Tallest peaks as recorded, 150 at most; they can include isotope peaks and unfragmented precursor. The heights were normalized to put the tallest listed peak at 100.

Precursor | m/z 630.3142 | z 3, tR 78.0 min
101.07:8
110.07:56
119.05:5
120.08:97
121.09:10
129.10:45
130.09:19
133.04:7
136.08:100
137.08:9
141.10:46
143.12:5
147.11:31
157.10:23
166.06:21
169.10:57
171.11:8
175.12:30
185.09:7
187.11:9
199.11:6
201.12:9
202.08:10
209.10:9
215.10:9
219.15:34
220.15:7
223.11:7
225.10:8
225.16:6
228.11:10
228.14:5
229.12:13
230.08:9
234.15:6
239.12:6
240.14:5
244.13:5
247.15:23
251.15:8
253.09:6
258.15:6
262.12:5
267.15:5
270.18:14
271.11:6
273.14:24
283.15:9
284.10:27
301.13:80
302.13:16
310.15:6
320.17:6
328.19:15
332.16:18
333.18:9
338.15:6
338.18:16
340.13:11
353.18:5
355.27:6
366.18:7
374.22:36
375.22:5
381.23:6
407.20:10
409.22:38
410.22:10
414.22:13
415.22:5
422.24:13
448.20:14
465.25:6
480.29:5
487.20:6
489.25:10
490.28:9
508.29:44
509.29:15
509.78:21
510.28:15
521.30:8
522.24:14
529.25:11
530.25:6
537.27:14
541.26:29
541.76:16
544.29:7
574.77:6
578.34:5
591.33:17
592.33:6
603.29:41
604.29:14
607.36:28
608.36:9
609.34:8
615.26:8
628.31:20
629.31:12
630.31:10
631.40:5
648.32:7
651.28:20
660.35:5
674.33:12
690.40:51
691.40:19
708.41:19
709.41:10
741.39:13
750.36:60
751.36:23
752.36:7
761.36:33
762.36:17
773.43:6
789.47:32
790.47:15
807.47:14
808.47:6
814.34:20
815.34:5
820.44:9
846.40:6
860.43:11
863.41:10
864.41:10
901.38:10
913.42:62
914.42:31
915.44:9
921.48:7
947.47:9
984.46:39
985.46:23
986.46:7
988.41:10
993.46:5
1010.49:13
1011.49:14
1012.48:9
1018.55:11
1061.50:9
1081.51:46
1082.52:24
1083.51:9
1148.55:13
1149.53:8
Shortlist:
1. YHLDVLSNSVSHDFQK (confidence 99%)
Mods: none
Calculated monoisotopic mass: 1887.9115 Da
Cleavages seen: 13 of 15
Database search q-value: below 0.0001
Protein: Mitochondrial 54S ribosomal protein YmL40 (MRPL40, Q5A6S0)
Protein positions: 294-309
Peak identities:
| m/z | ion |
|---|---|
| 101.07 | immonium Q |
| 110.07 | immonium H |
| 120.08 | immonium F |
| 121.09 | immonium F isotope |
| 129.10 | y1-H2O |
| 130.09 | y1-NH3 |
| 136.08 | immonium Y |
| 137.08 | immonium Y isotope |
| 147.11 | y1 |
| 258.15 | y2-NH3 |
| 273.14 | a2 |
| 301.13 | b2 |
| 302.13 | b2 isotope |
| 328.19 | internal-LDV |
| 340.13 | internal-SHD |
| 366.18 | internal-HLD |
| 414.22 | b3 |
| 415.22 | internal-DVLS |
| 422.24 | y3 |
| 465.25 | internal-HLDV |
| 487.20 | internal-SHDF |
| 529.25 | b4 |
| 537.27 | y4 |
| 574.77 | y10++ |
| 628.31 | b5 |
| 629.31 | b5 isotope |
| 630.31 | prec+++ |
| 674.33 | y5 |
| 741.39 | b6 |
| 761.36 | y6 |
| 762.36 | y6 isotope |
| 860.43 | y7 |
| 863.41 | b15-NH3++ |
| 947.47 | y8 |
| 1011.49 | b9-H2O |
| 1012.48 | b9-H2O isotope |
| 1061.50 | y9 |
| 1148.55 | y10 |

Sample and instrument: Origin (species): Candida albicans. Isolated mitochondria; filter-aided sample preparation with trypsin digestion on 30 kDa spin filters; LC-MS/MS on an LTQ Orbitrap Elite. Enzymatic digestion was performed using trypsin. Peptides were fragmented with HCD and the spectra were recorded on LTQ Orbitrap Elite.